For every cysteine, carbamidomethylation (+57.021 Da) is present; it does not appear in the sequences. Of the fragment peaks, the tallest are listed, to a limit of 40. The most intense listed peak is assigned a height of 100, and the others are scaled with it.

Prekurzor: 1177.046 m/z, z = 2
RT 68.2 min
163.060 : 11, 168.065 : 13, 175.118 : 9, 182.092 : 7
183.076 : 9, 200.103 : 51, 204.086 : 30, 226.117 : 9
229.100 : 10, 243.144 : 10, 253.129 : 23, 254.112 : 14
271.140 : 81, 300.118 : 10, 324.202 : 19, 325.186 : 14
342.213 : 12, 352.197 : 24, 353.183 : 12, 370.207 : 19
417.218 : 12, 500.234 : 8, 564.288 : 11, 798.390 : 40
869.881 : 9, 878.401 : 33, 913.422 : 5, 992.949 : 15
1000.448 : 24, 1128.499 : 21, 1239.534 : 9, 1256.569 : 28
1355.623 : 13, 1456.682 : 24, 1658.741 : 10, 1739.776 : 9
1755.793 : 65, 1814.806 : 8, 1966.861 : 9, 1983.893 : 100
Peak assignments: 175.118 = y1 | 182.092 = b2-H2O | 183.076 = b2-NH3 | 200.103 = b2 | 229.100 = int(PM) | 243.144 = a3 | 253.129 = b3-H2O | 254.112 = b3-NH3 | 271.140 = b3 | 300.118 = int(PSD) | 342.213 = a4 | 352.197 = b4-H2O | 353.183 = b4-NH3 | 370.207 = b4 | 417.218 = y3 | 500.234 = int(PSDTV) | 564.288 = y4 | 798.390 = y6 | 869.881 = y15-NH3²⁺ | 878.401 = y15²⁺ | 913.422 = y7 | 1000.448 = y8 | 1128.499 = y9 | 1239.534 = y10-NH3 | 1256.569 = y10 | 1355.623 = y11 | 1456.682 = y12 | 1658.741 = y14 | 1755.793 = y15 | 1966.861 = y17-NH3 | 1983.893 = y17
Hits: {"QAAVPMPSDTVQQSDSFFQNR": "secure, 99%"}
Modified residues: none | Formula: C100H153N29O35S | Monoisotopic mass: 2352.0805 Da | Matched intensity: 85% | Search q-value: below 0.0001 | Protein: Sulfatase N-terminal domain-containing protein (DPMN_007145, A0A9D4MSR7) | Order not shown by the fragments: Q1-A2, P5-M6, S8-D9, S16-F17, Q19-N20

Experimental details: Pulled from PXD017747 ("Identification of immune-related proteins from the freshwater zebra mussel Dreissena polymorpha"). Species of origin: Dreissena polymorpha. The protease here was trypsin. Measurements were performed with Q Exactive HF as the instrument.